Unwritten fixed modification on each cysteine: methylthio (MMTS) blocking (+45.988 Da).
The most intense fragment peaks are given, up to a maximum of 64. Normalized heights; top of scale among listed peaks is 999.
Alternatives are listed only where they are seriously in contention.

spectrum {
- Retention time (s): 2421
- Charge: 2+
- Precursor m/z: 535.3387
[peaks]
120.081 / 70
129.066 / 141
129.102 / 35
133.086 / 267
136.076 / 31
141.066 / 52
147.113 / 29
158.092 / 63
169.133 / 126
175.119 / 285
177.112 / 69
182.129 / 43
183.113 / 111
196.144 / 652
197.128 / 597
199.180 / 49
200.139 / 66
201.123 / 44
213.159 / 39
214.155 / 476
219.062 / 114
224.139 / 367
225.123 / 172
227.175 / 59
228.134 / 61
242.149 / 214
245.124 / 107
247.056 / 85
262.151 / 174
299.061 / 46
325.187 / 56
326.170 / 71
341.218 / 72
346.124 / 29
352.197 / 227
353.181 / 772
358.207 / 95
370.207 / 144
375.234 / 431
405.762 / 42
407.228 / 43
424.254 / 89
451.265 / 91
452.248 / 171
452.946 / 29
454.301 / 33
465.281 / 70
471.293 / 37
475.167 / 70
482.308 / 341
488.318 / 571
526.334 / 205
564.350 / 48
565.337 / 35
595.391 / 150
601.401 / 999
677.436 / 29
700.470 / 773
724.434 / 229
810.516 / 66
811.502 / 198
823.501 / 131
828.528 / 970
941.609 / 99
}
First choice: QLQVLILSR 0.99
Chemical formula: C48H88N14O13
Calculated mass: 1068.6655 Da
Error: -2.5 ppm
Explained intensity: 70%
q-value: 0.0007
From protein: Leucine-rich repeat-containing protein 15 (LRRC15, Q8TF66)
Taxon: Homo sapiens
Explained peaks: 175.119 = y1, 262.151 = y2, 375.234 = y3, 488.318 = y4, 601.401 = y5, 700.470 = y6, 828.528 = y7, 941.609 = y8, 242.149 = b2, 370.207 = b3, 158.092 = y1-NH3, 245.124 = y2-NH3, 358.207 = y3-NH3, 471.293 = y4-NH3, 810.516 = y7-H2O, 811.502 = y7-NH3, 405.762 = y7-H2O²⁺, 224.139 = b2-H2O, 225.123 = b2-NH3, 352.197 = b3-H2O, 353.181 = b3-NH3, 451.265 = b4-H2O, 452.248 = b4-NH3, 564.350 = b5-H2O, 565.337 = b5-NH3, 677.436 = b6-H2O, 214.155 = a2, 526.334 = prec-H2O²⁺, 183.113 = int LS-H2O, 199.180 = int LI-CO, 200.139 = int QV-CO, 201.123 = int LS, 213.159 = int VL, 227.175 = int LI, 228.134 = int QV, 341.218 = int LQV, 454.301 = int LQVL

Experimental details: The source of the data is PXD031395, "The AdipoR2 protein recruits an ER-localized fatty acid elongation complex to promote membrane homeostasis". Species listed for the study: Caenorhabditis elegans and Homo sapiens. The digesting enzyme was trypsin. For these spectra the fragmentation method was HCD.